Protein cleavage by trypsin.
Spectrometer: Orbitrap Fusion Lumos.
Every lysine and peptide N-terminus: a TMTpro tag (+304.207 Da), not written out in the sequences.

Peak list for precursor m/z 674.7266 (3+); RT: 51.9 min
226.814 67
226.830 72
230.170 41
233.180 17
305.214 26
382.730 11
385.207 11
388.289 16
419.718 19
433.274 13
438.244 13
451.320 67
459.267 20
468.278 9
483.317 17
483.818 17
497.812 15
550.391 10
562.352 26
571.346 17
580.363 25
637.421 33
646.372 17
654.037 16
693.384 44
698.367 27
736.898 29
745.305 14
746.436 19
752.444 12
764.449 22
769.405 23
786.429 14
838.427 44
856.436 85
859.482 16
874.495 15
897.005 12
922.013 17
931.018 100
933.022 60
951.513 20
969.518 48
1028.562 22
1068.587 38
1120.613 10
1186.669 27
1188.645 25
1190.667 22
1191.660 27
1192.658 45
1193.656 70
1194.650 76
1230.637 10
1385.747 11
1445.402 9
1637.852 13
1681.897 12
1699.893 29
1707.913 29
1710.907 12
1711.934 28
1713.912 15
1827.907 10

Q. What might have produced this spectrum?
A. QKEFEDSVK
Confidence: 0.99

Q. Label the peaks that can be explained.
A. 451.320 y1+ | 550.391 y2+ | 637.421 y3+ | 752.444 y4+ | 1028.562 y6+ | 433.274 b1+ | 497.812 b3++ | 571.346 b4++ | 1385.747 b6+ | 693.384 b6++ | 736.898 b7++ | 786.429 b8++ | 305.214 intact tag

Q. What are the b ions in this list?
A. b1, b3, b4, b6, b7 and b8.

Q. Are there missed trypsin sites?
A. 1 found, after K2.

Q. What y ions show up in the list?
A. y1, y2, y3, y4 and y6.

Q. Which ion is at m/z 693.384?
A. Peak m/z 693.384 -> b6++: the first 6 residues (QKEFED), charge 2+.